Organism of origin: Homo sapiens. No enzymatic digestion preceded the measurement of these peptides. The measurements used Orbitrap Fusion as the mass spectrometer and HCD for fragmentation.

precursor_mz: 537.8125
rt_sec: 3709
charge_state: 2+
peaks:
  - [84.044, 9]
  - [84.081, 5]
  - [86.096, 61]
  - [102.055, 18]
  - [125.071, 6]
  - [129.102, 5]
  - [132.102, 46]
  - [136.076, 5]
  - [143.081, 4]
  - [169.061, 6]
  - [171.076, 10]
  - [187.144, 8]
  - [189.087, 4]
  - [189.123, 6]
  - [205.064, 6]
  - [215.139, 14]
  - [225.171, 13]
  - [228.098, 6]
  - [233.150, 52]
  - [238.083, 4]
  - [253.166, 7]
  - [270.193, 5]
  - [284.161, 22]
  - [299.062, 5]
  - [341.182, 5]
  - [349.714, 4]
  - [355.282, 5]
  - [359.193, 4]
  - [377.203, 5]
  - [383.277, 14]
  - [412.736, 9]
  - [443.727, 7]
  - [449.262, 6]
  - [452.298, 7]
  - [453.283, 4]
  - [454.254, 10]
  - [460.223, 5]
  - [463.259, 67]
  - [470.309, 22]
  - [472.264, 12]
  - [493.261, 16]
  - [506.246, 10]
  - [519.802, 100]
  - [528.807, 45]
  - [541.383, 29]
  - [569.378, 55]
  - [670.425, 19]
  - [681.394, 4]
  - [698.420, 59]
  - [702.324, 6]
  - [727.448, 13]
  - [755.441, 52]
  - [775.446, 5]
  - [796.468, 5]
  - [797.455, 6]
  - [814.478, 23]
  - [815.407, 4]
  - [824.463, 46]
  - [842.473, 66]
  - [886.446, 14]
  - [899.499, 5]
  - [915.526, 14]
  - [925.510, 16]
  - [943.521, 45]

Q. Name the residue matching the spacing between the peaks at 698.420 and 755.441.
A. The separation is 57.021, consistent with glycine (G) at residue mass 57.021.

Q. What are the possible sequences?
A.
1. RLLSVEGSTL 0.99

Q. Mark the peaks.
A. 84.044 is imm(E-H2O), 86.096 is imm(L/I), 102.055 is imm(E), 132.102 is y1, 171.076 is int(ST-H2O), 189.087 is int(ST), 215.139 is y2-H2O, 233.150 is y2, 253.166 is b2-NH3, 270.193 is b2, 349.714 is b6²⁺, 355.282 is a3, 359.193 is y4-H2O, 377.203 is y4, 383.277 is b3, 412.736 is b8-H2O²⁺, 452.298 is b4-H2O, 453.283 is b4-NH3, 463.259 is b9-H2O²⁺, 470.309 is b4, 472.264 is b9²⁺, 506.246 is y5, 528.807 is precursor-H2O²⁺, 541.383 is a5, 569.378 is b5, 670.425 is a6, 681.394 is b6-NH3, 698.420 is b6, 727.448 is a7, 755.441 is b7, 814.478 is a8, 824.463 is b8-H2O, 842.473 is b8, 915.526 is a9, 925.510 is b9-H2O, 943.521 is b9

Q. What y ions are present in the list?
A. y1, y2, y4 and y5.

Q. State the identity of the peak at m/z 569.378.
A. The peak at m/z 569.378 is assigned to b5, which represents the first 5 residues (RLLSV), charge 1+.